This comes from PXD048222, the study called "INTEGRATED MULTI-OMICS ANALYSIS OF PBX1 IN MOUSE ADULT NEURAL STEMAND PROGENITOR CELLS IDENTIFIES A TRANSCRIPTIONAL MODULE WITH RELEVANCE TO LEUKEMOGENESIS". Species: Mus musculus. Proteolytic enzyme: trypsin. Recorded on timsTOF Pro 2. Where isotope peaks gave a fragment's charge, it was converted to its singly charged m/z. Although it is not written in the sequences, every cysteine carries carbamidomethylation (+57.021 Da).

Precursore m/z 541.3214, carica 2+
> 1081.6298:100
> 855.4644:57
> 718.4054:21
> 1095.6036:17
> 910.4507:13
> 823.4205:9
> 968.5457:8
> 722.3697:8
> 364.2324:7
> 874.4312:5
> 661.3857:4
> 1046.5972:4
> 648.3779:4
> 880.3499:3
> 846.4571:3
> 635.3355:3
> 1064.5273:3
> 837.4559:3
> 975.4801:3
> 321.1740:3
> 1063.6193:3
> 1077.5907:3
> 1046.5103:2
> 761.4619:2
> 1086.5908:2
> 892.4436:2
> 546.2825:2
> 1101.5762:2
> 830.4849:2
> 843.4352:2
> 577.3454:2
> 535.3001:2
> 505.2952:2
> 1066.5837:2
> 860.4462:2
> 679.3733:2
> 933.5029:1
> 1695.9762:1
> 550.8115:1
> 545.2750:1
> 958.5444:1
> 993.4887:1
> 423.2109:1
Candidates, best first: {"LLHGGVAISSK": "high, 99%"}
PTMs: none
Theoretical neutral mass: 1080.6291 Da
Error: -0.8 ppm
Backbone bonds with an ion: 7 of 10
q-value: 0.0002
Protein match: Phosphatidylinositol 4-kinase beta (Pi4kb, Q8BKC8)
Protein positions: 61-71
Species: Mus musculus
Observed mass: 1080.628 Da
Order not fixed by the main ion series: G5-V6, S9-K11
Interpreted peaks: 1081.63 (precursor), 855.46 (y9), 718.41 (y8), 968.55 (y10), 364.23 (b3), 661.39 (y7), 648.38 (b7), 837.46 (y9-H2O), 321.17 (y3), 761.46 (b8), 830.48 (b9-H2O), 577.35 (b6), 505.30 (y5)